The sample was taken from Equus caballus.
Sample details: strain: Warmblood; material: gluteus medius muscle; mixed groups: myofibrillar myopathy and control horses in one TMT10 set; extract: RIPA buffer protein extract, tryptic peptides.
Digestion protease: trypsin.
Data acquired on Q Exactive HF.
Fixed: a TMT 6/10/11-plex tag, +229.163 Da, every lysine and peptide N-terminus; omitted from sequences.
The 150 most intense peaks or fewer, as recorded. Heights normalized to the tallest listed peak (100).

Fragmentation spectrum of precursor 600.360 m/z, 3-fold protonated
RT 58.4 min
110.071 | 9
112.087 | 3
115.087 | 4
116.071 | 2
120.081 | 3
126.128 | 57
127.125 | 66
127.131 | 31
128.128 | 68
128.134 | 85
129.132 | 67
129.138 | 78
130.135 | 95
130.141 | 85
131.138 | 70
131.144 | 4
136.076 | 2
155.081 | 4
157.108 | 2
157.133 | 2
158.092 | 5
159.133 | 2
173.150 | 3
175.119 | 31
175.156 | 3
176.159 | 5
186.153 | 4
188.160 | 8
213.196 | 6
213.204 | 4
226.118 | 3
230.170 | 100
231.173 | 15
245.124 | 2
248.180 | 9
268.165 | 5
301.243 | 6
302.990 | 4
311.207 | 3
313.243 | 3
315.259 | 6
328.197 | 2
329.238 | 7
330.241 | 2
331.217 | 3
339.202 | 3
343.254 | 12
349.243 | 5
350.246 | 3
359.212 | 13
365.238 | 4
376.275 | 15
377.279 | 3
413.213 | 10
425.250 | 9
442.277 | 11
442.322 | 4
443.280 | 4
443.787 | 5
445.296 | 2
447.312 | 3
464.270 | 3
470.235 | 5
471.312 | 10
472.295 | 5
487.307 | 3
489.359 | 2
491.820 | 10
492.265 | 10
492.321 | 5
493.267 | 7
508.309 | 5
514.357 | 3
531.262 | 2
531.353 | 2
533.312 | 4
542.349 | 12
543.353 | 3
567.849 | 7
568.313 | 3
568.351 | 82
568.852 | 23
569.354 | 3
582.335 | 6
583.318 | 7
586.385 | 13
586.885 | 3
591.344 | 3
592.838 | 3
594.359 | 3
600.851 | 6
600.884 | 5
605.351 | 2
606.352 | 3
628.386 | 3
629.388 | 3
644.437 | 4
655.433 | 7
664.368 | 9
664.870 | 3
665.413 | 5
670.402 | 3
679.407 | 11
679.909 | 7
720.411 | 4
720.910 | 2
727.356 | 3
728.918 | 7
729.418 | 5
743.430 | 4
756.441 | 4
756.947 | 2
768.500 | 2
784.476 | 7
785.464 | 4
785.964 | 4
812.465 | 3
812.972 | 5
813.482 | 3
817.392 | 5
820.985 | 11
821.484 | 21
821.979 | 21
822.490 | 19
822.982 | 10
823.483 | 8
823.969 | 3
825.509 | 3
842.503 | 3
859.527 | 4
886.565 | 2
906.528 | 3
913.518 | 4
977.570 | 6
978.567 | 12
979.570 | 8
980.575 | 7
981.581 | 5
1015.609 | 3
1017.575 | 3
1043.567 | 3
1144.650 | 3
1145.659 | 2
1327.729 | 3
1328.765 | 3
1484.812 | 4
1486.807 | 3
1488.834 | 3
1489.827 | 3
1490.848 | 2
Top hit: LQALEESKPGLR
Posterior probability: 99%
Elemental formula: C74[13C]8H141N19[15N]2O23
Theoretical neutral mass: 1798.0718 Da
Explained intensity: 62%
Bond coverage: 9 of 11
Source protein: Ribonuclease inhibitor (RNH1, A0A3Q2GW51)
Fragment assignments: 112.087 Imm-R-17 | 126.128 tag reporter | 127.125 tag reporter | 127.131 tag reporter | 128.128 tag reporter | 128.134 tag reporter | 129.132 tag reporter | 129.138 tag reporter | 130.135 tag reporter | 130.141 tag reporter | 131.138 tag reporter | 131.144 tag reporter | 157.108 y1-18 | 158.092 y1-17 | 175.119 y1 | 230.170 intact tag | 231.173 intact tag 13C | 268.165 int. PGL | 315.259 a1 | 328.197 y3-17 | 343.254 b1 | 425.250 y4-17 | 442.277 y4 | 443.280 y4 13C | 443.787 y6^2+ | 471.312 b2 | 508.309 y7^2+ | 514.357 a3 | 542.349 b3 | 543.353 b3 13C | 594.359 prec-18^3+ | 655.433 b4 | 670.402 b8-18^2+ | 679.407 b8^2+ | 679.909 b8^2+ 13C | 720.411 y11-17^2+ | 720.910 y11-17^2+ 13C | 728.918 y11^2+ | 729.418 y11^2+ 13C | 756.441 b10^2+ | 756.947 b10^2+ 13C | 784.476 b5 | 886.565 y6 | 913.518 b6 | 1015.609 y7 | 1144.650 y8 | 1145.659 y8 13C | 1328.765 y10